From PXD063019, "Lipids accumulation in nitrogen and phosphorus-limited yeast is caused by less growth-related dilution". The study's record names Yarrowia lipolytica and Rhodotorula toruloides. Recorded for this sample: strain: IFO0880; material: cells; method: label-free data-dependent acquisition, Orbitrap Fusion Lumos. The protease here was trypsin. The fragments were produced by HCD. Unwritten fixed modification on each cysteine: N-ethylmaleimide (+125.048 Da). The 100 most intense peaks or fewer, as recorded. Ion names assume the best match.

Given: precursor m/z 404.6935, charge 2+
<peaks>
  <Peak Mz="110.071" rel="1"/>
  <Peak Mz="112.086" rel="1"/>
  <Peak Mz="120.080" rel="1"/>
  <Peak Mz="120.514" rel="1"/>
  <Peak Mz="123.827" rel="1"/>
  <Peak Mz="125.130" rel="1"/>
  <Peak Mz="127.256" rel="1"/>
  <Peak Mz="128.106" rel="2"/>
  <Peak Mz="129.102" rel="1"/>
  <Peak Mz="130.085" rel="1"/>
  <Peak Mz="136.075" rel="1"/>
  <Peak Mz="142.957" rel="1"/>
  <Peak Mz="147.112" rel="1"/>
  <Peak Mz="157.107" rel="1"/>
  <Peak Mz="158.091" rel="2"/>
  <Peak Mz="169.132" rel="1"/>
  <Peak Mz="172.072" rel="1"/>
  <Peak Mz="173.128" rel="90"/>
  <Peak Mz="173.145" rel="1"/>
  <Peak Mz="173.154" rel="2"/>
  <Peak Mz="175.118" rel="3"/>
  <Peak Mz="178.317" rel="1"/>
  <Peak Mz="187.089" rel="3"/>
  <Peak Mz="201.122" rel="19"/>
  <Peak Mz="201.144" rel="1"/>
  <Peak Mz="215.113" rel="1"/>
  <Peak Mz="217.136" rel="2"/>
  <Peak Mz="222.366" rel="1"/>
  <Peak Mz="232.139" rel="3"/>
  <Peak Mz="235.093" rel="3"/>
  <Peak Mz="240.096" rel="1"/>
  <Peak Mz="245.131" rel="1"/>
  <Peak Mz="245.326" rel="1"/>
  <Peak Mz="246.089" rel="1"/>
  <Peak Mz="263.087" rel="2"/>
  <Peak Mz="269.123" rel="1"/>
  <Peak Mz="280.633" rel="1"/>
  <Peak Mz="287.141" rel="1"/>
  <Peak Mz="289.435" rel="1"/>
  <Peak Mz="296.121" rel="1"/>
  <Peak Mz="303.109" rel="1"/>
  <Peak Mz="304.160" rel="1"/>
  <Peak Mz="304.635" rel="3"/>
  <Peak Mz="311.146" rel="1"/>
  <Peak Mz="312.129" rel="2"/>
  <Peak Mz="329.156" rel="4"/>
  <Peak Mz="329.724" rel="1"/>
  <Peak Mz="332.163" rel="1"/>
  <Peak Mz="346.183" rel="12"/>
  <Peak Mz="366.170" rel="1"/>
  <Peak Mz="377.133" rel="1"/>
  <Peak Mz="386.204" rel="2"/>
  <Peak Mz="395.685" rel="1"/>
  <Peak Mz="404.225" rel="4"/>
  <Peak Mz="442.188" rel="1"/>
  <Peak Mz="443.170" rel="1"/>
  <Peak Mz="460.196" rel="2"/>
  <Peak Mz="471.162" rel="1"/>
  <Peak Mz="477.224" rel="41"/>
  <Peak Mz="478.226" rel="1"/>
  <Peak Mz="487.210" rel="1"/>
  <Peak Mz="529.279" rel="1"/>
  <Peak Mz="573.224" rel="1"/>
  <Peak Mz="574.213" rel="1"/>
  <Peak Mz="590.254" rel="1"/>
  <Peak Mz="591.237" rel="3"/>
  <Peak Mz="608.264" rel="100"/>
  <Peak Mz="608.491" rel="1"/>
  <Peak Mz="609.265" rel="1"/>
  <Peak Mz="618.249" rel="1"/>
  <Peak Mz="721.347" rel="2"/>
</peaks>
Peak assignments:
y1 +R 175.118
y2 +G 232.139
y3 +N 346.183
y4 +M 477.224
y5 +M 608.264
y5++ 304.635
y6 +L 721.347
b2 +SL 201.122
b3 +M 332.163
y1-H2O 157.107
y1-NH3 158.091
y2-NH3 215.113
y3-NH3 329.156
y4-NH3 460.196
y5-NH3 591.237
y5-NH3++ 296.121
a2 173.128
parent-H2O++ 395.685
int NG 172.072
int LM-CO 217.136
int MM-CO 235.093
int LM 245.131
int MN 246.089
int MM 263.087
int MNG 303.109
int MMN 377.133
immonium R-NH3 112.086
y4 isotope 478.226
y5 isotope 609.265
Ranked matches:
* SLMMNGR [almost certain, 99%]
PTMs: none
Calculated mass: 807.3731 Da
Share of listed intensity explained: 90%
Backbone bonds with an ion: 6 of 6
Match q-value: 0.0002
Precursor neutral mass: 807.372 Da
Specificity: one end was not made by the enzyme
Residues the ladder does not order: none